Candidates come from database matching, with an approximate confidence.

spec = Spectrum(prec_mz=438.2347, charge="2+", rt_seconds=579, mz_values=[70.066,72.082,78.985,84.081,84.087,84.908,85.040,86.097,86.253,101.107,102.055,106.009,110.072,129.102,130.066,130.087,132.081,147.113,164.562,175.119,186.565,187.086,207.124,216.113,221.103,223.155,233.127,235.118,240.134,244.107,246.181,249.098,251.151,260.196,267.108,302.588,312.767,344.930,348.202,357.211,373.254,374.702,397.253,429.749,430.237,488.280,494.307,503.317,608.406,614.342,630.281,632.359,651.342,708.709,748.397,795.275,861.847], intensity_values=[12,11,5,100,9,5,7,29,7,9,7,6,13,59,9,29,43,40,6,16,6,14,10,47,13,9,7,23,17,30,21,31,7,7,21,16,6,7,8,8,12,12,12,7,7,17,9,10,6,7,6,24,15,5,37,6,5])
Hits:
1) GWEKEVK (95%)
PTMs: none
Calculated mass: 874.4549 Da
Precursor mass error: -0.0 ppm
Intensity explained: 43%
Bond coverage: 4 of 6
Taxon: Aspergillus brasiliensis
Residues whose order the peaks leave open: G1-W2, K4-E5
Identified fragments:
| m/z | ion |
|---|---|
| 72.082 | V immonium |
| 84.081 | K-NH3 immonium |
| 101.107 | K immonium |
| 102.055 | E immonium |
| 129.102 | y(1)-H2O |
| 130.087 | y(1)-NH3 |
| 147.113 | y(1) |
| 216.113 | a(2) |
| 244.107 | b(2) |
| 246.181 | y(2) |
| 357.211 | y(3)-H2O |
| 503.317 | y(4) |
| 630.281 | b(5) |
| 632.359 | y(5) |
Probably co-isolated: KPYDVVR, charge 2, m/z 438.75; its peaks: y(1) 175.119, y(3) 373.254, y(4) 488.280, y(5) 651.342, y(6) 748.397

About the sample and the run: Sampled organism(s): Aspergillus brasiliensis CBS 101740. Sample conditions: strain: CBS 101740; material: conidia; treatment: untreated control; dose: 0 J/cm2. Enzyme used for proteolysis: trypsin. Run on Q Exactive HF.